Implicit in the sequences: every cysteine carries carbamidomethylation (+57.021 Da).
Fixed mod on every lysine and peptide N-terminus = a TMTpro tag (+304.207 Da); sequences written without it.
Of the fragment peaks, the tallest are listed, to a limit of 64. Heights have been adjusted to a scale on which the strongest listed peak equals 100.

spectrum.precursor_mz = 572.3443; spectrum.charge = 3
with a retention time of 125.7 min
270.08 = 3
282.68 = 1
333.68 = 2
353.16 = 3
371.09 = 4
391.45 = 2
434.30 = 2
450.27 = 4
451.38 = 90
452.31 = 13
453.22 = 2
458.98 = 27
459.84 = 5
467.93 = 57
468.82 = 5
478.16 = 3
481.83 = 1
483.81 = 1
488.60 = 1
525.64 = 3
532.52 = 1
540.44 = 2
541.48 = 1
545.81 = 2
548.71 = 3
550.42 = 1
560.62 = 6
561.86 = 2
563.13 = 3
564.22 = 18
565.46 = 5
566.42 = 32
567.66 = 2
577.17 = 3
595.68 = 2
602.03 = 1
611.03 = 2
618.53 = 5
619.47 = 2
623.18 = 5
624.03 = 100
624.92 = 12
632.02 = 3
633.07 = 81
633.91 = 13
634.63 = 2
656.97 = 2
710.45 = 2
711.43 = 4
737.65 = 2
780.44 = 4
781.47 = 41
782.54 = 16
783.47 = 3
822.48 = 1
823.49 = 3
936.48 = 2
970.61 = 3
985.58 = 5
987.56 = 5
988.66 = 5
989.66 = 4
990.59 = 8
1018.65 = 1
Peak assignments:
451.38 y(1)
564.22 y(2)
780.44 y(4)
467.93 y(6)++
618.53 b(3)
781.47 b(4)
633.07 b(9)++
434.30 y(1)-NH3
458.98 y(6)-H2O++
624.03 b(9)-H2O++
566.42 parent-H2O+++
452.31 y(1) isotope
619.47 b(3) isotope
782.54 b(4) isotope
Candidate peptides:
- LSLYPGDTIK | 0.95
Chemical formula: C67[13C]14H133N13[15N]4O22; Calculated mass: 1714.0162 Da; Mass error: -3.0 ppm; Share of listed intensity explained: 75%

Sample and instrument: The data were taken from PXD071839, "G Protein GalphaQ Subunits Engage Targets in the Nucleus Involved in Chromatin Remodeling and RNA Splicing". Taxonomy: Homo sapiens. Sample details: strain: HEK293A; material: cells; extract: streptavidin pulldown of biotinylated proteins; multiplexed conditions: Galphaq(Q209L)-TurboID, Galphaq(wild type)-TurboID, TurboID-CaaX control. The digest was prepared with trypsin. Fragmentation by CID; spectra measured on Orbitrap Fusion. The fragment scans are low resolution (about ±0.5 m/z).